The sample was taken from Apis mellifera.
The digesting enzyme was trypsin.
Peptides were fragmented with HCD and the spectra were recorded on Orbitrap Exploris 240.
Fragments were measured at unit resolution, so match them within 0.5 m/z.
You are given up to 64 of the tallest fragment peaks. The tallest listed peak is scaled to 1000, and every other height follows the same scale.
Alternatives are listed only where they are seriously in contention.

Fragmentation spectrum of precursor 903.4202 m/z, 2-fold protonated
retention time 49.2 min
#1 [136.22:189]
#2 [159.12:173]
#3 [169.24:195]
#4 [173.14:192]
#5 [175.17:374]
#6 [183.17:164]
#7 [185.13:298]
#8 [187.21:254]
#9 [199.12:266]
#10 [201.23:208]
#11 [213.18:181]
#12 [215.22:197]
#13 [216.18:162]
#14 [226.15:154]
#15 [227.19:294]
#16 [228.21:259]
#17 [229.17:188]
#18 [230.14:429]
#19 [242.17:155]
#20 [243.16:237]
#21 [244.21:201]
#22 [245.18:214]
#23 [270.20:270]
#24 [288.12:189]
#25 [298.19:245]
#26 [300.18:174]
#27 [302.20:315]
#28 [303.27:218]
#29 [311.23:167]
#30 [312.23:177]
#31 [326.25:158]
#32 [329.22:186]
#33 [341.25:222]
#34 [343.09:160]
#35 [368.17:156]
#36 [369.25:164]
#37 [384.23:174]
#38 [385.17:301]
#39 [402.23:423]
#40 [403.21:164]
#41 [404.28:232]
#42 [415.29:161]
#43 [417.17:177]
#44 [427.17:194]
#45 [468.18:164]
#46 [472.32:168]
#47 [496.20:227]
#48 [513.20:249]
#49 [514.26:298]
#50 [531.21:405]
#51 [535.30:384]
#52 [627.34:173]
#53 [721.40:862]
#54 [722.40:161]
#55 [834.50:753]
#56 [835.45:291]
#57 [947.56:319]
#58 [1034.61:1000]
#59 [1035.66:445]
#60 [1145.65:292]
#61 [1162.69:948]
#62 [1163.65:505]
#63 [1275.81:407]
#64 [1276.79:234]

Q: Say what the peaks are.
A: 175.17 [y1], 213.18 [b2-NH3], 230.14 [b2], 270.20 [b3-NH3], 303.27 [y3], 384.23 [b4-H2O], 385.17 [b4-NH3], 402.23 [b4], 403.21 [b4 iso1], 404.28 [y4], 513.20 [b5-H2O], 514.26 [b5-NH3], 531.21 [b5], 535.30 [y5], 627.34 [b6-NH3], 721.40 [y7], 722.40 [y7 iso1], 834.50 [y8], 835.45 [y8 iso1], 947.56 [y9], 1034.61 [y10], 1035.66 [y10 iso1], 1145.65 [y11-NH3], 1162.69 [y11], 1163.65 [y11 iso1], 1275.81 [y12], 1276.79 [y12 iso1]

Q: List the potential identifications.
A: NDGDEIQSILGEMTGAR
Assignment confidence: secure

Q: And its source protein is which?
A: Glutaredoxin-2, mitochondrial (727309, A0A7M7GA31), residues 60 to 76.

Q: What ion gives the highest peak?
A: The ion observed at m/z 1034.61 is y10. It represents the last 10 residues (SILGEMTGAR), charge 1+.

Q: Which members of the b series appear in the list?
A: b2, b4 and b5.